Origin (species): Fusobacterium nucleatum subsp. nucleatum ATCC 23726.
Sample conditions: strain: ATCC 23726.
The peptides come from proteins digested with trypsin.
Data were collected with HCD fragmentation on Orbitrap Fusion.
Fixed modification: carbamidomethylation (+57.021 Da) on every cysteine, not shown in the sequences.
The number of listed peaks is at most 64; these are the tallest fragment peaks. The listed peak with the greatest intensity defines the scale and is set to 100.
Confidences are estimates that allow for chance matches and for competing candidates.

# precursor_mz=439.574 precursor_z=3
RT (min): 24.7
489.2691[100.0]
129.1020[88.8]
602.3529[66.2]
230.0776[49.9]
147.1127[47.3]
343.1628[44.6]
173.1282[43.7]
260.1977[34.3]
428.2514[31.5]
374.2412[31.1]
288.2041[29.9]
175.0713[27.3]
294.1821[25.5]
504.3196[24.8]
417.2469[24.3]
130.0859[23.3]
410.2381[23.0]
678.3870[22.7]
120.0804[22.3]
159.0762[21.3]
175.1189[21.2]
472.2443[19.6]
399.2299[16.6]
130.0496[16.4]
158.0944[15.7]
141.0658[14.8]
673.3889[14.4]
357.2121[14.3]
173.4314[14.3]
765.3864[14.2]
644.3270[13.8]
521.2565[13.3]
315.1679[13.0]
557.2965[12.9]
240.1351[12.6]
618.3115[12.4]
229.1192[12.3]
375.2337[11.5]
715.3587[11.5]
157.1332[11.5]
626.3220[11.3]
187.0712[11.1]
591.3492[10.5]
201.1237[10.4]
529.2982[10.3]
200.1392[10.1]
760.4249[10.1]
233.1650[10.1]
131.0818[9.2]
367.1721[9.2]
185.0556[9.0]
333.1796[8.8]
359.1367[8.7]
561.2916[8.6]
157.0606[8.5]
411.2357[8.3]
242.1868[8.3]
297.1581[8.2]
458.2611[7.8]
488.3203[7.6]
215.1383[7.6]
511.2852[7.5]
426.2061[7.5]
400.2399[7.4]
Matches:
- GEKLESAIN(+0.98)NLK, more likely than not, 80%
- GEKLESAINN(+0.98)LK, less likely, 15%
Interpreted peaks for the first candidate: 129.10 y1-18, 130.09 y1-17, 147.11 y1, 159.08 a2, 187.07 b2, 201.12 internal-IN(+0.98)-28, 229.12 internal-IN(+0.98), 230.08 internal-N(+0.98)N, 242.19 y2-18, 260.20 y2, 297.16 b3-18, 315.17 b3, 343.16 internal-IN(+0.98)N, 357.21 y3-17, 374.24 y3, 410.24 b4-18, 428.25 b4, 458.26 internal-KLES, 472.24 b9^2, 489.27 y4, 529.30 a5, 557.30 b5, 602.35 y5, 626.32 b6-18, 644.33 b6, 673.39 y6, 715.36 b7, 760.42 y7